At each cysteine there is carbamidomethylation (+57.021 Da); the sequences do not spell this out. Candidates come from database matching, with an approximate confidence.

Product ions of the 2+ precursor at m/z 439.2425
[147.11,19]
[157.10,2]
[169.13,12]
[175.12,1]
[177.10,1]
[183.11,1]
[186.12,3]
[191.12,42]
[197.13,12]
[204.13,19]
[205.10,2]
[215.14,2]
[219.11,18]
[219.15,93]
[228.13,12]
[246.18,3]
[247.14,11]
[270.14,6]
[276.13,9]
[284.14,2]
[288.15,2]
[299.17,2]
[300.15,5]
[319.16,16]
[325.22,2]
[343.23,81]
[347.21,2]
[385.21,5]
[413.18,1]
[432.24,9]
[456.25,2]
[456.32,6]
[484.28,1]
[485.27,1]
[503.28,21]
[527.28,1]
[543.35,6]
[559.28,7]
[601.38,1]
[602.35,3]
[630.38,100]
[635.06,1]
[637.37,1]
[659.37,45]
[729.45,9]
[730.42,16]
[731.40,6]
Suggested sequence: FAGVALDGK - 99%
PTMs: none; Calculated monoisotopic mass: 876.4705 Da; Share of listed intensity explained: 35%; Bonds covered: 7 of 8; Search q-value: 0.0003; From protein: Chromatin target of PRMT1 protein C-terminal domain-containing protein (aly-2, O62183); Residues: 138-146; Species: Caenorhabditis elegans
What each peak is:
[147.11,19] [y1]
[157.10,2] [?]
[169.13,12] [?]
[175.12,1] [?]
[177.10,1] [?]
[183.11,1] [?]
[186.12,3] [y2-H2O]
[191.12,42] [a2]
[197.13,12] [?]
[204.13,19] [y2]
[205.10,2] [?]
[215.14,2] [?]
[219.11,18] [b2]
[219.15,93] [?]
[228.13,12] [int(AGV)]
[246.18,3] [?]
[247.14,11] [?]
[270.14,6] [?]
[276.13,9] [b3]
[284.14,2] [?]
[288.15,2] [?]
[299.17,2] [int(AGVA)]
[300.15,5] [?]
[319.16,16] [y3]
[325.22,2] [?]
[343.23,81] [?]
[347.21,2] [?]
[385.21,5] [?]
[413.18,1] [?]
[432.24,9] [y4]
[456.25,2] [?]
[456.32,6] [?]
[484.28,1] [?]
[485.27,1] [y5-H2O]
[503.28,21] [y5]
[527.28,1] [?]
[543.35,6] [?]
[559.28,7] [?]
[601.38,1] [?]
[602.35,3] [y6]
[630.38,100] [?]
[635.06,1] [?]
[637.37,1] [?]
[659.37,45] [y7]
[729.45,9] [?]
[730.42,16] [?]
[731.40,6] [?]

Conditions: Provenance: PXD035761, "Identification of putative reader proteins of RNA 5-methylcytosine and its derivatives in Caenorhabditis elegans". Material from Caenorhabditis elegans was analysed. Proteins were proteolysed with trypsin. Note that the instrument was Q Exactive. Fragment m/z values are singly charged equivalents where a charge could be assigned, and as recorded otherwise.